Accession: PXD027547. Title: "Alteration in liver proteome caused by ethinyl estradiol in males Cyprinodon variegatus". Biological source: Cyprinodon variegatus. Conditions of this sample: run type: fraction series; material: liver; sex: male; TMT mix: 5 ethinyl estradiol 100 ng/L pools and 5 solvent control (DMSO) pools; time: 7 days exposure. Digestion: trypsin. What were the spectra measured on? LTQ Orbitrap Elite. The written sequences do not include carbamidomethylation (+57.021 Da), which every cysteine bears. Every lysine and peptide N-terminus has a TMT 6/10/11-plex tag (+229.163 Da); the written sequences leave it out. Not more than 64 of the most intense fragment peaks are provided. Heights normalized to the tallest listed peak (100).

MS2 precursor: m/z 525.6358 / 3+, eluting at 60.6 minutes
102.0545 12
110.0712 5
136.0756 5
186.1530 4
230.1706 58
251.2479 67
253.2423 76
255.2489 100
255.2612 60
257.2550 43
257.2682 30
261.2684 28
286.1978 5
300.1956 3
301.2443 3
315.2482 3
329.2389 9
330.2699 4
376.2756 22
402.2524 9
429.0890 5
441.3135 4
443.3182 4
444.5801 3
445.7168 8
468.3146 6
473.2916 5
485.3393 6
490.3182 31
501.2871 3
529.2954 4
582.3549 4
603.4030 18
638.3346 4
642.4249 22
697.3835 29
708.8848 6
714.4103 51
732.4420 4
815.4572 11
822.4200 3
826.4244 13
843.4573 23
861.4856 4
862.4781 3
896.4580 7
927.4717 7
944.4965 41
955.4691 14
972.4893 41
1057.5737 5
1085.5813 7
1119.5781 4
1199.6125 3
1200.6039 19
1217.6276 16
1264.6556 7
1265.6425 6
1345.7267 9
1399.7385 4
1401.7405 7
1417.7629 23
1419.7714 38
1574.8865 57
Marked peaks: 102.0545 (imm(E)), 230.1706 (cleaved tag), 300.1956 (b3++), 301.2443 (a1), 329.2389 (b1), 376.2756 (y1), 468.3146 (b2-NH3), 473.2916 (y2-NH3), 485.3393 (b2), 490.3182 (y2), 582.3549 (b3-NH3), 603.4030 (y3), 697.3835 (b4-NH3), 714.4103 (b4), 732.4420 (y4), 815.4572 (a5), 826.4244 (b5-NH3), 843.4573 (b5), 861.4856 (y5), 944.4965 (a6), 955.4691 (b6-NH3), 972.4893 (b6), 1085.5813 (b7), 1199.6125 (b8), 1574.8865 (prec)
What it could be:
1. VRNDEELNK (very strong, 99%)
Monoisotopic mass: 1573.8830 Da
Residues the ladder does not order: none